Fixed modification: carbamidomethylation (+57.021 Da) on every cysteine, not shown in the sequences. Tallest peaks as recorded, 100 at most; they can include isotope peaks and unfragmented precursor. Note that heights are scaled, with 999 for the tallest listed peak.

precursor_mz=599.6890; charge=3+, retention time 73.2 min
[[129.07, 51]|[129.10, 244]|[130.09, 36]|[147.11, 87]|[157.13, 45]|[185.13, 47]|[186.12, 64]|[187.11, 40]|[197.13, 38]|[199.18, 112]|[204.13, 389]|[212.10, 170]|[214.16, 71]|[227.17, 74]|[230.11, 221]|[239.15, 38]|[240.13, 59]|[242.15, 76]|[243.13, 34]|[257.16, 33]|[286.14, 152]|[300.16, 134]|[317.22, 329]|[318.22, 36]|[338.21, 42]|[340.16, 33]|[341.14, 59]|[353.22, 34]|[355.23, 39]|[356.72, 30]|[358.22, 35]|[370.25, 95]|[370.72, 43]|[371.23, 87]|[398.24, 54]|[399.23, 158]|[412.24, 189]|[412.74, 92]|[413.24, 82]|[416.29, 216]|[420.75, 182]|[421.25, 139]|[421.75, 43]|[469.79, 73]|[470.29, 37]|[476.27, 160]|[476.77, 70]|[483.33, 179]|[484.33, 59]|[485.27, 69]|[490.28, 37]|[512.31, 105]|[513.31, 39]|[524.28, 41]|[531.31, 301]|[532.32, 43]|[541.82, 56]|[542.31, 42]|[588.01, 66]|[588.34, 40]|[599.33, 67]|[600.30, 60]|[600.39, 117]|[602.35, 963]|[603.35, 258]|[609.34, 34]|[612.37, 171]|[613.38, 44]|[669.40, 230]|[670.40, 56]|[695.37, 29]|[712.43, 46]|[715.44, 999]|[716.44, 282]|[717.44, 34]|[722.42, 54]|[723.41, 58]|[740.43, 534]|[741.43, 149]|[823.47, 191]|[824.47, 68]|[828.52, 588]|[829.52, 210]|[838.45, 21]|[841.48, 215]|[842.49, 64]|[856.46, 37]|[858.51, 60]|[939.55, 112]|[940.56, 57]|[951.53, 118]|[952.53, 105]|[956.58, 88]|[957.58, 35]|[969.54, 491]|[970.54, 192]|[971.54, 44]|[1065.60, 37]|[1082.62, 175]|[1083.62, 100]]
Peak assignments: 129.07 is internal GA; 129.10 is y1-18; 130.09 is y1-17; 147.11 is y1; 157.13 is internal LA-28; 185.13 is internal LA; 186.12 is y2-18; 187.11 is y2-17; 199.18 is internal LI-28; 204.13 is y2; 212.10 is internal TQ-18; 214.16 is internal QL-28; 227.17 is internal LI; 230.11 is internal TQ; 239.15 is b2-18; 240.13 is b2-17; 242.15 is internal QL; 243.13 is internal IE; 257.16 is b2; 286.14 is internal ADV; 300.16 is internal IEG; 317.22 is y3; 318.22 is y3 isotope; 353.22 is b3-17; 355.23 is internal QLI; 358.22 is y7^2+; 370.25 is b3; 370.72 is b7^2+; 399.23 is internal LADV; 412.24 is b8-18^2+; 412.74 is b8-18^2+ isotope; 413.24 is internal LIEG; 416.29 is y4; 421.25 is b8^2+; 421.75 is b8^2+ isotope; 469.79 is y9-18^2+; 470.29 is y9-18^2+ isotope; 476.27 is b9-18^2+; 476.77 is b9-18^2+ isotope; 483.33 is b4; 484.33 is b4 isotope; 485.27 is b9^2+; 531.31 is y5; 532.32 is y5 isotope; 541.82 is b10^2+; 542.31 is b10^2+ isotope; 602.35 is y6; 603.35 is y6 isotope; 612.37 is b5; 613.38 is b5 isotope; 669.40 is b6; 670.40 is b6 isotope; 712.43 is a7; 715.44 is y7; 716.44 is y7 isotope; 717.44 is y7 2nd isotope; 722.42 is b7-18; 723.41 is b7-17; 740.43 is b7; 741.43 is b7 isotope; 823.47 is b8-18; 824.47 is b8-18 isotope; 828.52 is y8; 829.52 is y8 isotope; 841.48 is b8; 842.49 is b8 isotope; 939.55 is y9-17; 940.56 is y9-17 isotope; 951.53 is b9-18; 952.53 is b9-18 isotope; 956.58 is y9; 957.58 is y9 isotope; 969.54 is b9; 970.54 is b9 isotope; 971.54 is b9 2nd isotope; 1065.60 is b10-17; 1082.62 is b10; 1083.62 is b10 isotope
Leading candidate: KQLIEGATQLLADVLGK
Match confidence: confident, 99%
Modifications: none | Molecular formula: C80H141N21O25 | Monoisotopic mass: 1796.0407 Da | Precursor error: +2.5 ppm | Backbone bonds with an ion: 15 of 16 | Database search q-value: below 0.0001 | From protein: Tautomerase (GPY51_08065, A0A6L9JLR6) | Position in protein: 19-35 | Species: Photorhabdus laumondii | Stretches of unproven order: K1-Q2

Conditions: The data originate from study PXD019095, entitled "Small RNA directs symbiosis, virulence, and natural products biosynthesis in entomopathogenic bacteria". Sample: Photorhabdus laumondii. Digest: trypsin. Note that the instrument was Q Exactive.